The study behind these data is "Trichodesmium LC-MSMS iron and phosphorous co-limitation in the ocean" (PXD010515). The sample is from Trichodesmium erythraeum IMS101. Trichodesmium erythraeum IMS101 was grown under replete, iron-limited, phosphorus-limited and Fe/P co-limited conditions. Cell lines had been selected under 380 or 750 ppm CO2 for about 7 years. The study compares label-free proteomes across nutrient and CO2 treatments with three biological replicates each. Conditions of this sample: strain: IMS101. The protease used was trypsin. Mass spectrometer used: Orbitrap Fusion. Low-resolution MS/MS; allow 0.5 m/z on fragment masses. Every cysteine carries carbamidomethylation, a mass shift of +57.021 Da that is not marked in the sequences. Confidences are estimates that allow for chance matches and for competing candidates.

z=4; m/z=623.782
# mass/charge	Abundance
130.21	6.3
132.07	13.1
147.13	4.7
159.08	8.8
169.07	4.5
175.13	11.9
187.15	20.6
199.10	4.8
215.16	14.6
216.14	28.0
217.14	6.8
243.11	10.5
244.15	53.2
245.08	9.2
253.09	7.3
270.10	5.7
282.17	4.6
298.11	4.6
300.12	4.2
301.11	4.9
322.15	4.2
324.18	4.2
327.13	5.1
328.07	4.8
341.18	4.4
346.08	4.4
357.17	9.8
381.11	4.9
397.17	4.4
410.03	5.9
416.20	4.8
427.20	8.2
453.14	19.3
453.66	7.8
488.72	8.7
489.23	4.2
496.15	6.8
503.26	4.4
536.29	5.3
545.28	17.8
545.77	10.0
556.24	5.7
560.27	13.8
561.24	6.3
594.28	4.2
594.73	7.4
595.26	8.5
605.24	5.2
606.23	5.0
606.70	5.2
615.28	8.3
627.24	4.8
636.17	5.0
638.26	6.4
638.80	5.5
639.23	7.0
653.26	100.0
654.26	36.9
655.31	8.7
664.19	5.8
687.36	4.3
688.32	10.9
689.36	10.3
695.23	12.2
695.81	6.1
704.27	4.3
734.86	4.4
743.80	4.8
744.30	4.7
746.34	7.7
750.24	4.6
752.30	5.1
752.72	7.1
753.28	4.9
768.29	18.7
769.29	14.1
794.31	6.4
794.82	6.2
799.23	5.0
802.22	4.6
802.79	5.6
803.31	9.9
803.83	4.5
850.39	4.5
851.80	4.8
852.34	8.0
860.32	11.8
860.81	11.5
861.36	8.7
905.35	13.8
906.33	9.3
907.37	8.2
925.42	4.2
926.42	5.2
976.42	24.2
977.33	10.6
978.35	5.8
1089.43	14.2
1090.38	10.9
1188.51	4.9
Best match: GWLEGTEDTNNSVIAHDPEHDR, 0.99
Modified residues: none | Intensity explained: 48% | Protein: Mo-dependent nitrogenase-like (Tery_4114, Q10XA2) | Protein positions: 135-156 | Measured neutral mass: 2491.099 Da
Assigned peaks: 159.08 -> immonium W, 175.13 -> y1, 216.14 -> a2, 244.15 -> b2, 357.17 -> b3, 427.20 -> y3, 453.14 -> y7++, 488.72 -> y8++, 545.28 -> y9++, 556.24 -> y4, 638.26 -> y11++, 653.26 -> y5, 654.26 -> y5 M+1, 695.23 -> y12++, 752.30 -> y13++, 768.29 -> y6, 803.31 -> y14++, 860.81 -> y15++, 905.35 -> y7, 906.33 -> y7 M+1, 976.42 -> y8, 977.33 -> y8 M+1, 1089.43 -> y9, 1090.38 -> y9 M+1, 1188.51 -> y10